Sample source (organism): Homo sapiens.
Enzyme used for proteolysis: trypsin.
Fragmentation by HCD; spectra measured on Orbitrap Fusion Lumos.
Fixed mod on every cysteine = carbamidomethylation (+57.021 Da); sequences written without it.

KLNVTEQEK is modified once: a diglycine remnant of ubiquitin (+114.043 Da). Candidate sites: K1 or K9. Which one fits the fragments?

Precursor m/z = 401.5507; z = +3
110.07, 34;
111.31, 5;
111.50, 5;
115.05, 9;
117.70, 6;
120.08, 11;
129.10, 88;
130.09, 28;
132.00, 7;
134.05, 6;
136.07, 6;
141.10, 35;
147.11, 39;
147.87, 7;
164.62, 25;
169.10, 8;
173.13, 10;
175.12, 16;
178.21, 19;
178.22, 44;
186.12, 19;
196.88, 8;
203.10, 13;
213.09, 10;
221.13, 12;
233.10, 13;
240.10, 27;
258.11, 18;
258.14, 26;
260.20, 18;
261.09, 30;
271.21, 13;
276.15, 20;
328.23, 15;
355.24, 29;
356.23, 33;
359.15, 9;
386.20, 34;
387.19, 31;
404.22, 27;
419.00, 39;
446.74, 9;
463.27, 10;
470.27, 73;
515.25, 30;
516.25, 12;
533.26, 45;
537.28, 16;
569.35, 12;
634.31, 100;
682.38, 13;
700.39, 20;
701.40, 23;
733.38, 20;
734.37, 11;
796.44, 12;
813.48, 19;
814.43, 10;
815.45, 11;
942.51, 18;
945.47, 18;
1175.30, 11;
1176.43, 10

Assigned site K1: K(+114.04)LNVTEQEK. K1 accounts for b3 at 470.27, y4 at 533.26 and y5 at 634.31, which K9 cannot do.

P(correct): 99%
Explained peaks: y1-H2O (129.10), y1-NH3 (130.09), y1 (147.11), y2-H2O (258.14), y2 (276.15), a2 (328.23), b2 (356.23), int. TEQ (359.15), y3-H2O (386.20), y3-NH3 (387.19), y3 (404.22), b3 (470.27), y4-H2O (515.25), y4 (533.26), b4 (569.35), y5 (634.31), y6 (733.38)